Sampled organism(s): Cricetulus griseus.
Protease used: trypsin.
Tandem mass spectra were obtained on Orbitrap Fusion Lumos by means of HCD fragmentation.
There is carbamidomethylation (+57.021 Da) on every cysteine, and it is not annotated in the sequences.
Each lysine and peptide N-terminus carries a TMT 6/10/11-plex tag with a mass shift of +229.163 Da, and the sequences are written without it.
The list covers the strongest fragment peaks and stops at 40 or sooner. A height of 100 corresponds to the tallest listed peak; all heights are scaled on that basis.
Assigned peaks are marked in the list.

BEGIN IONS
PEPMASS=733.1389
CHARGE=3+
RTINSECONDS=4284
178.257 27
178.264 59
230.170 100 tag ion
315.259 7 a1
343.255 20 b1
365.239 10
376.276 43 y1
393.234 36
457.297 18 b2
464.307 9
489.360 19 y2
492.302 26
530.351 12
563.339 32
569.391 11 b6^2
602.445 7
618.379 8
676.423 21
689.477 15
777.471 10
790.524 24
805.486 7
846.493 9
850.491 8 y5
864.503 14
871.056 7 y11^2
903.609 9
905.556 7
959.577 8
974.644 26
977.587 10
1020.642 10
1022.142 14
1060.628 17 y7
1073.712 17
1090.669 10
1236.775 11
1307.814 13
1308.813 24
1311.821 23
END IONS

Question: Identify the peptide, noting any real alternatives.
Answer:
1. LNPIIKPLMETIK: 0.99
Probable co-eluting peptide: YVALTSLLK, 2+, precursor 733.47. Ions: b2 = 492.302; b3 = 563.339; y3 = 602.445; b4 = 676.423; y4 = 689.477; b5 = 777.471; y5 = 790.524; b6 = 864.503; y6 = 903.609; y7 = 974.644; b7 = 977.587; y8 = 1073.712; b8 = 1090.669